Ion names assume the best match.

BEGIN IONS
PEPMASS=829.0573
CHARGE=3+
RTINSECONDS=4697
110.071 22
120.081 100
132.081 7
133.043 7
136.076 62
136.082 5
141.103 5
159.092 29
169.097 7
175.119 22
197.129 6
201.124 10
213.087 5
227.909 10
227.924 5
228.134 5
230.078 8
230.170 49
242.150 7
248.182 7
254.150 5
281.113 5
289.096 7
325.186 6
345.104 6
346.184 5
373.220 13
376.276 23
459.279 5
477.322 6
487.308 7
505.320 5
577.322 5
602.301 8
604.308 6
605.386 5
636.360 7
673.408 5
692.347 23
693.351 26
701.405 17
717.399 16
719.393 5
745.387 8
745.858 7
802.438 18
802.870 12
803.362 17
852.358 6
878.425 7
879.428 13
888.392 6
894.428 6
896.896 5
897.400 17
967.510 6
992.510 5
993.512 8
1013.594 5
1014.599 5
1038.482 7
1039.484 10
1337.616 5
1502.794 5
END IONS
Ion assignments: y1 at 175.119; y3 at 346.184; y6 at 602.301; b3 at 577.322; b4 at 692.347; b5 at 878.425; internal NDD at 345.104; imm F at 120.081; imm Y at 136.076; imm W at 159.092; cleaved tag at 230.170
Sequences that fit:
  [+229.1629]-AFEDWLNDDLGSYQGAQGNR (confidence 90%)
Elemental formula: C105[13C]4H158N29[15N]O37
Error: -0.3 ppm
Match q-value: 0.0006
Taxon: Homo sapiens
Precursor neutral mass: 2484.150 Da
Order not shown by the fragments: A1-E3, L6-Q14, G15-Q17, G18-N19

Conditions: Source organism: Homo sapiens. Experimental condition: strain: HEK293; material: cell lysate; treatment: anti-myc co-immunoprecipitation (PMP22 bait); extract: anti-myc immunoprecipitate; method: TMT 6-plex, MudPIT LC-MS/MS. The protease here was trypsin. The method of fragmentation was HCD.